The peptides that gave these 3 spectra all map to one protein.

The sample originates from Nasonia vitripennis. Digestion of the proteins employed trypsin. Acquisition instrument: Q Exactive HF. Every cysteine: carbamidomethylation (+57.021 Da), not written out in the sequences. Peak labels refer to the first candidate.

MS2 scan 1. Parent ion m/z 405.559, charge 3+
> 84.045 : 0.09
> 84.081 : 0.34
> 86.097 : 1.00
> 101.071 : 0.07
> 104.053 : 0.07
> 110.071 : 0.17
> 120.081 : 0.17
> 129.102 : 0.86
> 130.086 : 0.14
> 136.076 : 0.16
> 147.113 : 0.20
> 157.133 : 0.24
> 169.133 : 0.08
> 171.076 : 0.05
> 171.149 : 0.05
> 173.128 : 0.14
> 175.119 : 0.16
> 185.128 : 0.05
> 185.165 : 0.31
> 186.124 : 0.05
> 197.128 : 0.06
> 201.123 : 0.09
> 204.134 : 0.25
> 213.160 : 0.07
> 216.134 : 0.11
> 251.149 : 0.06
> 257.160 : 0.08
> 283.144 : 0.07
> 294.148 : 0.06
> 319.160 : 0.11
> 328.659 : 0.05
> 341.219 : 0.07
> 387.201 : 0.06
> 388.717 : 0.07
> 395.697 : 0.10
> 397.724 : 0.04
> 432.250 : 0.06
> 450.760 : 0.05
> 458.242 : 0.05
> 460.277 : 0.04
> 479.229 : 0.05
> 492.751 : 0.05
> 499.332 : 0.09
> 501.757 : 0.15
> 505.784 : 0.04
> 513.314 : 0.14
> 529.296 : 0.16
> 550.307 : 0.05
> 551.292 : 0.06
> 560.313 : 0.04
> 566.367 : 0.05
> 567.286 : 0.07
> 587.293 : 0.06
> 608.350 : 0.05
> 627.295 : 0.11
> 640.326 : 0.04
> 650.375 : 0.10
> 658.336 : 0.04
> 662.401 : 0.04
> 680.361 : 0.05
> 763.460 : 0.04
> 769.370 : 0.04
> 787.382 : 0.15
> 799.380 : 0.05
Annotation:
147.113  y1 +K
204.134  y2 +G
319.160  y3 +D
529.296  y5 +PI
658.336  y6 +E
787.382  y7 +E
458.242  y8^2+ +K
501.757  y9^2+ +S
551.292  y10^2+ +V
213.160  b2 +LV
129.102  y1-18
130.086  y1-17
186.124  y2-18
640.326  y6-18
769.370  y7-18
492.751  y9-18^2+
185.165  a2
84.045  E-18 immonium
84.081  K-17 immonium
86.097  L/I immonium
Call: LVSKEEPIDGK - 99%

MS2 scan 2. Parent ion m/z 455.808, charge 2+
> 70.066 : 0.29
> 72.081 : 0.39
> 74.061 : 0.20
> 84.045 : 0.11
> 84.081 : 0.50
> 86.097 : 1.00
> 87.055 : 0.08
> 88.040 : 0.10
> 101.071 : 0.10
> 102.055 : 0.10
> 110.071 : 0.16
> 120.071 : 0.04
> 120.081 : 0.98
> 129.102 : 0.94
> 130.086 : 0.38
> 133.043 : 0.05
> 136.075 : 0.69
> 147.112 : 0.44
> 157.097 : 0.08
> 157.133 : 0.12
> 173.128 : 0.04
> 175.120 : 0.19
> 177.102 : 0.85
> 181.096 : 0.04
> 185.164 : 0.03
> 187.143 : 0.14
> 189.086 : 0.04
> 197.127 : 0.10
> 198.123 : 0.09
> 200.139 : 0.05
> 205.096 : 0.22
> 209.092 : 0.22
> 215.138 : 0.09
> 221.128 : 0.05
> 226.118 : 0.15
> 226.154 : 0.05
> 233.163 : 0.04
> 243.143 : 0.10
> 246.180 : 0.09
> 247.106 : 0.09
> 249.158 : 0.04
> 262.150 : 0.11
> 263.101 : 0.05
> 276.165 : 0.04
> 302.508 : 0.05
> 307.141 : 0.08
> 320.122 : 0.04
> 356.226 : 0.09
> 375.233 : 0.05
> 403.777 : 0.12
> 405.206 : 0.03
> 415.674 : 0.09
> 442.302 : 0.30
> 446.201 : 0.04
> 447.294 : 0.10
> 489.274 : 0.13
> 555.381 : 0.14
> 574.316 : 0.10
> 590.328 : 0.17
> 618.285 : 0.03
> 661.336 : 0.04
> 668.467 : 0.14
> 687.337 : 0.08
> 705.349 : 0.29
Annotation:
147.112  y1 +K
246.180  y2 +V
442.302  y4 +PV
555.381  y5 +I
668.467  y6 +L
243.143  b2 +NK
356.226  b3 +L
129.102  y1-18
130.086  y1-17
226.118  b2-17
226.154  b4-18^2+
87.055  a1
447.294  p-17^2+
70.066  P immonium
72.081  V immonium
84.081  K-17 immonium
86.097  L/I immonium
Call: NKLIPVVK - 98%

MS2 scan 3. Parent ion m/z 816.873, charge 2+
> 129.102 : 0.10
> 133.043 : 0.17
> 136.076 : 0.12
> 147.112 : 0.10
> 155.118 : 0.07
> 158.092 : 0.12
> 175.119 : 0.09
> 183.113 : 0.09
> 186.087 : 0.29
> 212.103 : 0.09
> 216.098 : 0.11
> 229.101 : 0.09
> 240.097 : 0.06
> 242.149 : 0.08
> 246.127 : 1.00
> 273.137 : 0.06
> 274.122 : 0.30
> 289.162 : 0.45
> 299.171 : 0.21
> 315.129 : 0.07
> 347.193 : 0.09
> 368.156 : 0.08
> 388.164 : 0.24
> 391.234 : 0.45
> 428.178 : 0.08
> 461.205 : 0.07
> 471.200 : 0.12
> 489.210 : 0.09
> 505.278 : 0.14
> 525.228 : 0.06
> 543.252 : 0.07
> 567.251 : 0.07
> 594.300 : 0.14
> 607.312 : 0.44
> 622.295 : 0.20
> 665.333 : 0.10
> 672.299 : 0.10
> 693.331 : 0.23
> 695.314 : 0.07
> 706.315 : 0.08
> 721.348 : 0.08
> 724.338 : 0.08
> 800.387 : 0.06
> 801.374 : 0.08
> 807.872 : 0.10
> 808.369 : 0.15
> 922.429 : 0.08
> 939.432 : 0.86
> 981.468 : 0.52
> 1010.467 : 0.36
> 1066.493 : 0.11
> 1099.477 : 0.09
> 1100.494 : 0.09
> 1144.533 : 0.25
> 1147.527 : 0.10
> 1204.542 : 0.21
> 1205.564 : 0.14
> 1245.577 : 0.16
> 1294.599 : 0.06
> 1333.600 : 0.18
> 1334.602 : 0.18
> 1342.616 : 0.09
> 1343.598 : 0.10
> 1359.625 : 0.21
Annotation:
147.112  y1 +K
347.193  y3 +AE
607.312  y5 +PY
721.348  y6 +N
981.468  y8 +YP
1144.533  y9 +Y
1245.577  y10 +T
1359.625  y11 +N
274.122  b2 +CL
388.164  b3 +N
489.210  b4 +T
129.102  y1-18
800.387  y7-18
801.374  y7-17
1342.616  y11-17
471.200  b4-18
133.043  a1
246.127  a2
807.872  p-18^2+
808.369  p-17^2+
428.178  internal-TYY
461.205  internal-PYAE
543.252  internal-PNPYA
672.299  internal-PNPYAE
136.076  Y immonium
Call: CLNTYYPNPYAEK - 99%

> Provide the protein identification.
Strictosidine synthase conserved region domain-containing protein (100118395, A0A7M7G615).

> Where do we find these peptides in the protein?
NKLIPVVK (93-100), LVSKEEPIDGK (150-160), CLNTYYPNPYAEK (321-333).

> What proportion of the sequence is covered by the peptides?
covered=32; length=544 residues; coverage=6%